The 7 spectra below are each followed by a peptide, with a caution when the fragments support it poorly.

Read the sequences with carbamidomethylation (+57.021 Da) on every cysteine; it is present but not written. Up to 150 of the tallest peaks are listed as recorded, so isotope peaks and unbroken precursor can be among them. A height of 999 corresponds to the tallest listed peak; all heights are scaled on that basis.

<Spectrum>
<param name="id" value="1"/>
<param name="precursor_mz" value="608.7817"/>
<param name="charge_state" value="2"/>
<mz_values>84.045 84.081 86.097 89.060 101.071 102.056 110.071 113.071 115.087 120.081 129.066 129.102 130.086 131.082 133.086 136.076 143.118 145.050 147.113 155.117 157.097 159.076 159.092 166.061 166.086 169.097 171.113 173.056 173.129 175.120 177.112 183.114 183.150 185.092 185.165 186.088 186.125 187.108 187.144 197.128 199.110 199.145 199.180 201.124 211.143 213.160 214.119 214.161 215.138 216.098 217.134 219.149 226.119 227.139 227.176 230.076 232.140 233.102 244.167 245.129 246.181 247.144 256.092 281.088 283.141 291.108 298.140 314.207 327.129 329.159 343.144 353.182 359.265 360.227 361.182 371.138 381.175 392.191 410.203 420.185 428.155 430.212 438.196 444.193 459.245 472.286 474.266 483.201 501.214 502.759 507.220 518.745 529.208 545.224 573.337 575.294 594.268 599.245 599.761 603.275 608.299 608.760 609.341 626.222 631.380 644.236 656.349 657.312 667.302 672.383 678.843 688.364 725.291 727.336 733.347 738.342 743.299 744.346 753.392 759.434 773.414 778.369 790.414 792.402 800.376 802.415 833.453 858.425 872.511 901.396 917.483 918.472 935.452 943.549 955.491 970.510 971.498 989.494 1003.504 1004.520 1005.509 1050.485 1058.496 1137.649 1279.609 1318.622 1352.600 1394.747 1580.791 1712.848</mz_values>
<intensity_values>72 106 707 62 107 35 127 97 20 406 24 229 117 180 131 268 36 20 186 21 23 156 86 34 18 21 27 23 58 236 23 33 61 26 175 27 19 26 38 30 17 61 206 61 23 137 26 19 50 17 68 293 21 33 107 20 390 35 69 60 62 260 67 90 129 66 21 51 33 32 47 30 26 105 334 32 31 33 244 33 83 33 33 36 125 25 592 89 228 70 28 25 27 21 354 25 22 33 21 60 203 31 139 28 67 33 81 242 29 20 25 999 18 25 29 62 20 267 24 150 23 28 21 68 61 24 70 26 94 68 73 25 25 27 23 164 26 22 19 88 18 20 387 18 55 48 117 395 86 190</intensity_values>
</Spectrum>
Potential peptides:
1. GTD[Dehydrated]CLDVLEGR | high, 85%
Fragment ions:
m/z 175.12: y1
m/z 232.14: y2
m/z 361.18: y3
m/z 474.27: y4
m/z 573.34: y5
m/z 688.36: y6
m/z 1058.50: y9
m/z 159.08: b2
m/z 256.09: b3
m/z 529.21: b5
m/z 644.24: b6
m/z 743.30: b7
m/z 626.22: b6-H2O
m/z 725.29: b7-H2O
m/z 131.08: a2
m/z 501.21: a5
m/z 371.14: int. D[Dehydrated]CL
m/z 84.05: E-H2O immonium
m/z 86.10: L/I immonium
m/z 102.06: E immonium

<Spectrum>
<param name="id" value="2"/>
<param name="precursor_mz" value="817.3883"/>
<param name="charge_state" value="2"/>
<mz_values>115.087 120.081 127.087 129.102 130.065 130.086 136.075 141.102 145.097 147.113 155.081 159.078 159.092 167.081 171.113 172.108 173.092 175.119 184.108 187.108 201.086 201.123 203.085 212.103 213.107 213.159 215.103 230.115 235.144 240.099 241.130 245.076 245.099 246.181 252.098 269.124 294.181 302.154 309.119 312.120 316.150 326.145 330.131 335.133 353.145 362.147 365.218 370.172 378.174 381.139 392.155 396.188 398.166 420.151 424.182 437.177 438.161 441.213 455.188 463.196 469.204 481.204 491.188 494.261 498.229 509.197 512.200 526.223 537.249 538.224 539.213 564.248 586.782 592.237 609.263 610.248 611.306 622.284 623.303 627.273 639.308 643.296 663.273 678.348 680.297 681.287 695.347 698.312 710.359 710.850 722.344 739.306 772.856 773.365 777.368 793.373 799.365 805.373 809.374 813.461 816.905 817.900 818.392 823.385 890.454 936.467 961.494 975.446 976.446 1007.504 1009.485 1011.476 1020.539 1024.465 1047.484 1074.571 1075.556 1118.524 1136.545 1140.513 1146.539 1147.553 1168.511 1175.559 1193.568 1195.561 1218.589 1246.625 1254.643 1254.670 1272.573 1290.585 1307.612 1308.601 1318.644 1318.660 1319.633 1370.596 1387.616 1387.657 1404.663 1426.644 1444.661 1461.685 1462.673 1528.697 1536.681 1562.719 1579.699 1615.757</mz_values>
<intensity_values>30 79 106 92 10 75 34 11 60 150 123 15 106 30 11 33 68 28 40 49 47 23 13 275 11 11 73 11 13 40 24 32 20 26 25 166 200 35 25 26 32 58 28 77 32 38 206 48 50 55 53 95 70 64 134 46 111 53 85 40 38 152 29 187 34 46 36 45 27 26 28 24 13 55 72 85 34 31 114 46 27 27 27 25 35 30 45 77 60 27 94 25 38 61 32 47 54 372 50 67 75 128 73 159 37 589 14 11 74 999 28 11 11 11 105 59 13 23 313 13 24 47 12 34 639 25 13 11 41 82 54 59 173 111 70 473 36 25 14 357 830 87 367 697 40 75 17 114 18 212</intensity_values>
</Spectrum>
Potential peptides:
1. ATGPNGEALT[Formyl]AEEAFK | moderate, 70%
Fragment ions:
m/z 147.11: y1
m/z 294.18: y2
m/z 365.22: y3
m/z 494.26: y4
m/z 623.30: y5
m/z 823.39: y7
m/z 936.47: y8
m/z 1007.50: y9
m/z 1136.55: y10
m/z 1193.57: y11
m/z 1307.61: y12
m/z 1404.66: y13
m/z 1461.69: y14
m/z 1562.72: y15
m/z 173.09: b2
m/z 230.12: b3
m/z 441.21: b5
m/z 498.23: b6
m/z 627.27: b7
m/z 698.31: b8
m/z 1011.48: b11
m/z 1140.51: b12
m/z 129.10: y1-H2O
m/z 130.09: y1-NH3
m/z 805.37: y7-H2O
m/z 1175.56: y11-H2O
m/z 1290.59: y12-NH3
m/z 1444.66: y14-NH3
m/z 722.34: y14-H2O++
m/z 155.08: b2-H2O
m/z 212.10: b3-H2O
m/z 424.18: b5-NH3
m/z 481.20: b6-NH3
m/z 609.26: b7-H2O
m/z 610.25: b7-NH3
m/z 680.30: b8-H2O
m/z 681.29: b8-NH3
m/z 145.10: a2
m/z 159.08: int. TG
m/z 201.09: int. EA
m/z 269.12: int. GPN
m/z 312.12: int. T[Formyl]AE-H2O
m/z 326.15: int. GPNG
m/z 330.13: int. T[Formyl]AE
m/z 370.17: int. TGPN
m/z 398.17: int. PNGE
m/z 469.20: int. PNGEA
m/z 120.08: F immonium
m/z 213.11: b3-H2O M+1

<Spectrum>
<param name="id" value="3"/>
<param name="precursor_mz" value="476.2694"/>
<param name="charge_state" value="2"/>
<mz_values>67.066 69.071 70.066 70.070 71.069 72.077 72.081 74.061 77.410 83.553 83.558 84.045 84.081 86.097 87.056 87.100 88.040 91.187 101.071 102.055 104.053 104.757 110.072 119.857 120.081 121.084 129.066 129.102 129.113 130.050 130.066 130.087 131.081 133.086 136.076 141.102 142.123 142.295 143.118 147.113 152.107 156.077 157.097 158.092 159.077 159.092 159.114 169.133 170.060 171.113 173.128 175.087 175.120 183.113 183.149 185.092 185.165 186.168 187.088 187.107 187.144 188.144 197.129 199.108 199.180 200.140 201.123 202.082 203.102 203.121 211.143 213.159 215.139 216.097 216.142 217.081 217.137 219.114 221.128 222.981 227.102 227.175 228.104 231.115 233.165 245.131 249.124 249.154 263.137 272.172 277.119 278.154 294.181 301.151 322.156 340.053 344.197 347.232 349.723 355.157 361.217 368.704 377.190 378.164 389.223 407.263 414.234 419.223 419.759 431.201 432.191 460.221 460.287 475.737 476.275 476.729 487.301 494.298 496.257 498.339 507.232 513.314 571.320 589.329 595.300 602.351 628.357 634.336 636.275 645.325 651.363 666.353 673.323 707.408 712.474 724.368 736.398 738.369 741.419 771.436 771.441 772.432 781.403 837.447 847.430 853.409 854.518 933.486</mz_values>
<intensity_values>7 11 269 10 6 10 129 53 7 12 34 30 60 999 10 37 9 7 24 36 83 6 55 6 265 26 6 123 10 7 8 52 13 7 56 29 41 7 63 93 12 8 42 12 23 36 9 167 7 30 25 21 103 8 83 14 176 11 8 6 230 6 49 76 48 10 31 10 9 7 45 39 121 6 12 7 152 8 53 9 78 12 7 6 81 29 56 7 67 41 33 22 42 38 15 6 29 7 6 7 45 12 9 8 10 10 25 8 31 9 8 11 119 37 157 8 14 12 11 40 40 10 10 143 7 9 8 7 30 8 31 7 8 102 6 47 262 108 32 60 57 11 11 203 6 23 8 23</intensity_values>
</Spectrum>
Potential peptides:
1. ITFEVSVR selected as M+1 | very high, 99%
Fragment ions:
m/z 175.12: y1
m/z 361.22: y3
m/z 460.29: y4
m/z 589.33: y5
m/z 736.40: y6
m/z 368.70: y6++
m/z 837.45: y7
m/z 419.22: y7++
m/z 215.14: b2
m/z 158.09: y1-NH3
m/z 571.32: y5-H2O
m/z 197.13: b2-H2O
m/z 344.20: b3-H2O
m/z 187.14: a2
m/z 159.11: int. VS-CO
m/z 187.11: int. VS
m/z 221.13: int. TF-CO
m/z 249.12: int. TF
m/z 277.12: int. FE
m/z 378.16: int. TFE
m/z 72.08: V immonium
m/z 74.06: T immonium
m/z 84.05: E-H2O immonium
m/z 86.10: L/I immonium
m/z 102.06: E immonium
m/z 120.08: F immonium
m/z 129.11: R immonium
m/z 87.10: L/I immonium M+1
m/z 121.08: F immonium M+1
m/z 216.14: b2 M+1

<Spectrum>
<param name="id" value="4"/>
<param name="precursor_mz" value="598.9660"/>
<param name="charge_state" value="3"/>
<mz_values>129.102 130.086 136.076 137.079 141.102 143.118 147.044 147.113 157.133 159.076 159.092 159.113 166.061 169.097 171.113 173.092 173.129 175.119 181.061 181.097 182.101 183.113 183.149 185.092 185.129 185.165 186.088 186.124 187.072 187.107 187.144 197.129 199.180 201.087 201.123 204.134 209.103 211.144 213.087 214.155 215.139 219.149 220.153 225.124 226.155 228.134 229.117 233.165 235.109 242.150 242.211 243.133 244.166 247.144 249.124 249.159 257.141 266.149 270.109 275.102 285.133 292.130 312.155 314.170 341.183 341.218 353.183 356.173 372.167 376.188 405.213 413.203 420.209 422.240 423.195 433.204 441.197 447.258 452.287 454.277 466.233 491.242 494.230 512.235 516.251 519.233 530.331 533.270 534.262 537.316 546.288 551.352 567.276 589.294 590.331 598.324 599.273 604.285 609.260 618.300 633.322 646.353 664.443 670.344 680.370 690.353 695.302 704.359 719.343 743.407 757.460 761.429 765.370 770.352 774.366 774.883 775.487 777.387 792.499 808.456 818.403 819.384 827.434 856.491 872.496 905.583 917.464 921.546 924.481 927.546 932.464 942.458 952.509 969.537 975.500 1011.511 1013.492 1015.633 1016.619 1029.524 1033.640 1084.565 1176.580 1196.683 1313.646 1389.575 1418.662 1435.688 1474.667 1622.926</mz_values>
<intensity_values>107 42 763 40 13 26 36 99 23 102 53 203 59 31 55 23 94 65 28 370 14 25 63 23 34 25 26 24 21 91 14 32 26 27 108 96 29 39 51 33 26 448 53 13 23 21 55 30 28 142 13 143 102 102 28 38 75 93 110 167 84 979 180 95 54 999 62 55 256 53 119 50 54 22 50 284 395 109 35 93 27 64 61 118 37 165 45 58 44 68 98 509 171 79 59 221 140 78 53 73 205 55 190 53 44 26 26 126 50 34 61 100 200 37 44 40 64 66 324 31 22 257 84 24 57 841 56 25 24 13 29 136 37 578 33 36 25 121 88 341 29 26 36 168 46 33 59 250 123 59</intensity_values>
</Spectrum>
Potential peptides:
1. SVTAPPNNADFLFGSEK selected as M+1 | high, 90%
Fragment ions:
m/z 147.11: y1
m/z 420.21: y4
m/z 567.28: y5
m/z 680.37: y6
m/z 827.43: y7
m/z 942.46: y8
m/z 1013.49: y9
m/z 1435.69: y13
m/z 187.11: b2
m/z 129.10: y1-H2O
m/z 130.09: y1-NH3
m/z 173.09: y3-H2O++
m/z 405.21: y7-H2O++
m/z 1418.66: y13-NH3
m/z 169.10: b2-H2O
m/z 341.18: b4-H2O
m/z 159.11: a2

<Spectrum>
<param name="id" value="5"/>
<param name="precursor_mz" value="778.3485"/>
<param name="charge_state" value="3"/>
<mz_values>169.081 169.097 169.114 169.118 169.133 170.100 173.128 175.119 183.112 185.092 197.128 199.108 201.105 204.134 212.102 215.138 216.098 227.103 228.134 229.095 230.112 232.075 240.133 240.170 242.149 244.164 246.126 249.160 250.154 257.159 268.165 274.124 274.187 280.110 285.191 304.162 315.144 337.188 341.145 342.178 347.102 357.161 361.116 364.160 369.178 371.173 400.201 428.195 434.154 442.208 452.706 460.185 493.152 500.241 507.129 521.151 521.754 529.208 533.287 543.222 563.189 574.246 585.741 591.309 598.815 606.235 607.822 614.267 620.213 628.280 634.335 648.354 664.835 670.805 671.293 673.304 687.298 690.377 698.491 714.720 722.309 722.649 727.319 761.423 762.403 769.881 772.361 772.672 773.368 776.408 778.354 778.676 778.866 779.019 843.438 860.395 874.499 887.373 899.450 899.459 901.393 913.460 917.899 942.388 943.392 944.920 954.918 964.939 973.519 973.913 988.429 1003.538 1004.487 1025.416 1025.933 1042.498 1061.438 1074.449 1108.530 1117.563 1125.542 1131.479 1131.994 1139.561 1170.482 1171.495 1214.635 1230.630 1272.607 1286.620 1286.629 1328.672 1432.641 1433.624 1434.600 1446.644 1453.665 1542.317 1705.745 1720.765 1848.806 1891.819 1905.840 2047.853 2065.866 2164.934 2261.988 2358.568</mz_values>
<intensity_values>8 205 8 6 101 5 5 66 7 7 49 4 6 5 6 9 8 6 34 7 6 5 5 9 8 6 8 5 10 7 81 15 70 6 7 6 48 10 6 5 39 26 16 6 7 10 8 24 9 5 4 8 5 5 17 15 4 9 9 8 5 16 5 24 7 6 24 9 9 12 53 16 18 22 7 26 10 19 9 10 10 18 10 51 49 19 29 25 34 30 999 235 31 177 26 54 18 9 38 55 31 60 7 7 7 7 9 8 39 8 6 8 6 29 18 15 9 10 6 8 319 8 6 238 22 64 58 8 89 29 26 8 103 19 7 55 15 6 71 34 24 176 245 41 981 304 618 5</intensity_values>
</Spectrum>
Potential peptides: none found

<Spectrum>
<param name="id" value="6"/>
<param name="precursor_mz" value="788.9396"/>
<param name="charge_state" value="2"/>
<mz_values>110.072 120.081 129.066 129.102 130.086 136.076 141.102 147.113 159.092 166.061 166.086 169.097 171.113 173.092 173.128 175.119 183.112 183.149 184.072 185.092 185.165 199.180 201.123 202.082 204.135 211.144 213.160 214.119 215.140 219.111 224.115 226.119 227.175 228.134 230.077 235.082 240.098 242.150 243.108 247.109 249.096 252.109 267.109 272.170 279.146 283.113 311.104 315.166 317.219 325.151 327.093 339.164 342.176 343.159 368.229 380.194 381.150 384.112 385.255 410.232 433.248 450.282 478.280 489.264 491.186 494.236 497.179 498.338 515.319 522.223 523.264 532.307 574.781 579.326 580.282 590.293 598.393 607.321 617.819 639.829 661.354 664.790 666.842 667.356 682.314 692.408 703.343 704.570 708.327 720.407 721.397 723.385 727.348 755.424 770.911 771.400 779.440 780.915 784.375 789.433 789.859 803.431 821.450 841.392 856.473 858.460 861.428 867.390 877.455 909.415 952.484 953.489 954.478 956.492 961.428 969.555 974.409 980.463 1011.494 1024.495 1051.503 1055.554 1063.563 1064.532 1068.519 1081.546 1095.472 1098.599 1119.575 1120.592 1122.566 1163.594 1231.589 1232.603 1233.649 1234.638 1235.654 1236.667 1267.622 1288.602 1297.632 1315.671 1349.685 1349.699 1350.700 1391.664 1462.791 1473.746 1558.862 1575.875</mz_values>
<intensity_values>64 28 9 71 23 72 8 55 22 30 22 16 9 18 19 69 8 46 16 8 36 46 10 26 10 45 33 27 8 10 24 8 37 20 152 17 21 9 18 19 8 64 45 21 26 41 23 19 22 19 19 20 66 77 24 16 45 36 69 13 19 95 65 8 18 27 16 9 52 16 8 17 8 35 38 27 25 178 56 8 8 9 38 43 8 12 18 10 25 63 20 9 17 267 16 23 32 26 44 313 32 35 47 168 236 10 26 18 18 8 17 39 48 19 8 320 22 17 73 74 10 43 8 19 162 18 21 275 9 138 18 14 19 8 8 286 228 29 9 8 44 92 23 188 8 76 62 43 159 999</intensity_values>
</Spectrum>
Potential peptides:
1. LLNHEITPCLPLR selected as M+1 | very high, 99%
Fragment ions:
m/z 175.12: y1
m/z 385.26: y3
m/z 498.34: y4
m/z 755.42: y6
m/z 856.47: y7
m/z 969.56: y8
m/z 1098.60: y9
m/z 1349.70: y11
m/z 1462.79: y12
m/z 227.18: b2
m/z 478.28: b4
m/z 607.32: b5
m/z 720.41: b6
m/z 821.45: b7
m/z 368.23: y3-NH3
m/z 666.84: y11-NH3++
m/z 723.39: y12-NH3++
m/z 590.29: b5-NH3
m/z 199.18: a2
m/z 450.28: a4
m/z 579.33: a5
m/z 692.41: a6
m/z 779.44: prec-H2O++
m/z 1575.88: prec
m/z 380.19: int. HEI
m/z 381.15: int. NHE
m/z 494.24: int. LNHE
m/z 110.07: H immonium
m/z 1350.70: y11 M+1

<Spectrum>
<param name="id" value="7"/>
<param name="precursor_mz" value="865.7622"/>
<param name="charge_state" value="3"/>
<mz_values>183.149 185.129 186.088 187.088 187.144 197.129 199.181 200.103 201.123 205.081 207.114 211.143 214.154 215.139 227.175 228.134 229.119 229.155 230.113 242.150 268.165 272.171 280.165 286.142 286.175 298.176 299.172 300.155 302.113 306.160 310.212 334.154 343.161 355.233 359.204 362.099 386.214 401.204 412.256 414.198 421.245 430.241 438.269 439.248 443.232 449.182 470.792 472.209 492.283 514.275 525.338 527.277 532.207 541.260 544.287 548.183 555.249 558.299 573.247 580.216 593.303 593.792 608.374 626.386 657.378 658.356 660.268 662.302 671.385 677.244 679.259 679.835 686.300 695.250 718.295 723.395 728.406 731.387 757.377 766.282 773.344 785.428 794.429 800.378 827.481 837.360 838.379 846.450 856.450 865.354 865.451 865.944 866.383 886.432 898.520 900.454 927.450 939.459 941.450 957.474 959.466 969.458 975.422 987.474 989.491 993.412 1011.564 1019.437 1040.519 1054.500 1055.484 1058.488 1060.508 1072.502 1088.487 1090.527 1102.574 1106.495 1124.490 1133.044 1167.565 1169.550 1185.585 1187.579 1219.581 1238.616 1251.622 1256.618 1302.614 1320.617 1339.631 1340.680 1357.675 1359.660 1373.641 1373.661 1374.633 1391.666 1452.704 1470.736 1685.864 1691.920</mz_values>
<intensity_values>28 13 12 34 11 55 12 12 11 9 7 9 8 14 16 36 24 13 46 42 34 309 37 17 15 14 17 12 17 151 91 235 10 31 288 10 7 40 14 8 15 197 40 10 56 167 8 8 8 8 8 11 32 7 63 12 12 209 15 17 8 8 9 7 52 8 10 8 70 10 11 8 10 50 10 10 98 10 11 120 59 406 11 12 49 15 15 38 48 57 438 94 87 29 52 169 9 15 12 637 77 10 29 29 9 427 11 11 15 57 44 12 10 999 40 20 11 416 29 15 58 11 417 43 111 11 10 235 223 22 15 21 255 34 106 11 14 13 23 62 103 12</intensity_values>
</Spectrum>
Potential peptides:
1. FWDM[Oxidation]DAVQLLTAIDGDGGLQASPR selected as M+3 | very high, 98%
Fragment ions:
m/z 272.17: y2
m/z 359.20: y3
m/z 430.24: y4
m/z 558.30: y5
m/z 671.39: y6
m/z 728.41: y7
m/z 785.43: y8
m/z 900.45: y9
m/z 957.47: y10
m/z 1072.50: y11
m/z 1185.59: y12
m/z 1256.62: y13
m/z 1357.68: y14
m/z 856.45: y17++
m/z 334.15: b2
m/z 449.18: b3
m/z 939.46: y10-H2O
m/z 1054.50: y11-H2O
m/z 1055.48: y11-NH3
m/z 1167.57: y12-H2O
m/z 1238.62: y13-H2O
m/z 1058.49: b9-CH4SO
m/z 306.16: a2
m/z 185.13: int. AI
m/z 187.14: int. LT-CO
m/z 197.13: int. LT-H2O
m/z 199.18: int. LL-CO
m/z 200.10: int. QA
m/z 201.12: int. ID-CO
m/z 214.15: int. QL-CO
m/z 215.14: int. LT
m/z 227.18: int. LL
m/z 228.13: int. VQ
m/z 229.12: int. ID
m/z 242.15: int. QL
m/z 268.17: int. LTA-H2O
m/z 286.14: int. DAV
m/z 286.18: int. LTA
m/z 299.17: int. AVQ
m/z 300.16: int. AID
m/z 302.11: int. WD
m/z 343.16: int. DGGL
m/z 355.23: int. QLL
m/z 401.20: int. TAID
m/z 412.26: int. AVQL
m/z 414.20: int. DAVQ

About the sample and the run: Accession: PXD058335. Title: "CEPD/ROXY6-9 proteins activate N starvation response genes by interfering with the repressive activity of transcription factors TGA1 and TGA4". Biological source: Arabidopsis thaliana. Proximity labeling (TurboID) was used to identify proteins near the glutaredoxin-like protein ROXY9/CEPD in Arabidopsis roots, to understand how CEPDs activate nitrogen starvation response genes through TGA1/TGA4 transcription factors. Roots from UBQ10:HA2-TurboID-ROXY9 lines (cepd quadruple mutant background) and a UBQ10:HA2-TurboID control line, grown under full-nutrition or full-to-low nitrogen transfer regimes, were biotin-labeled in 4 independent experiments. Peptides were produced with trypsin as the protease. These spectra were measured on Q Exactive HF. Note that fragments of known charge are reported as if singly charged.